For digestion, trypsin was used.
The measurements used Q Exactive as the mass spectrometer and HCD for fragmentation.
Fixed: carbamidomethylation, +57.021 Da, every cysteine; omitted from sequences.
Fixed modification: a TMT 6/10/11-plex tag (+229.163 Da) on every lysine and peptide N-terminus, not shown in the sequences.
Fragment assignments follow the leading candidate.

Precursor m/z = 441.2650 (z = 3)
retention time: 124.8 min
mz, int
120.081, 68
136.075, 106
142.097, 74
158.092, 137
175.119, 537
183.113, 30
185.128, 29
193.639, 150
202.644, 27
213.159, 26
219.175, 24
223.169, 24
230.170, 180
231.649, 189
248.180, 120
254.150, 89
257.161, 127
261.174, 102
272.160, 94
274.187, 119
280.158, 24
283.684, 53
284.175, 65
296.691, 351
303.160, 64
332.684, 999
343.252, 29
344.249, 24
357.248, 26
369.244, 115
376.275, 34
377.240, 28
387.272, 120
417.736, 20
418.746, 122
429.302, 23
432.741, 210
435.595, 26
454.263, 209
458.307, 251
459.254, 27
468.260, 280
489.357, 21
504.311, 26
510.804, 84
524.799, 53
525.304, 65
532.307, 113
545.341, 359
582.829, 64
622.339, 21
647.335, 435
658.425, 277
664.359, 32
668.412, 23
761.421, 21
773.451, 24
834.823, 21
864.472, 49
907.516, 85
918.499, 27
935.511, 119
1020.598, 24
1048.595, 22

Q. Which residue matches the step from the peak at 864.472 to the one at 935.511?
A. Observed 71.039, residue mass 71.037, matched to alanine (A).

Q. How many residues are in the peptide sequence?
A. A total of 9 residues.

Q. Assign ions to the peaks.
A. Y immonium 136.08, y(1)-17 158.09, y(1) 175.12, internal-AL 185.13, b(1)^2 193.64, internal-LV 213.16, whole tag 230.17, internal-LSA-18 254.15, y(2)-17 257.16, internal-LSA 272.16, y(2) 274.19, b(3)^2 332.68, y(3) 387.27, b(5)^2 432.74, y(4) 458.31, b(6)-18^2 459.25, b(6)^2 468.26, b(7)^2 524.80, b(7)^2 13C 525.30, b(2)-17 532.31, y(5) 545.34, b(3)-17 647.34, y(6) 658.43, b(3) 664.36, y(7) 773.45, b(5) 864.47, a(6) 907.52, b(6) 935.51, a(7) 1020.60, b(7) 1048.60

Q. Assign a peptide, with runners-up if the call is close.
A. RYDLSALVR (99%)

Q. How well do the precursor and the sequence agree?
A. Theory gives m/z 441.2645; the error is then +1.1 ppm.

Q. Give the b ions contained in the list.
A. b1, b3, b5, b6 and b7.

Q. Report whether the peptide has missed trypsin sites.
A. 1, after R1.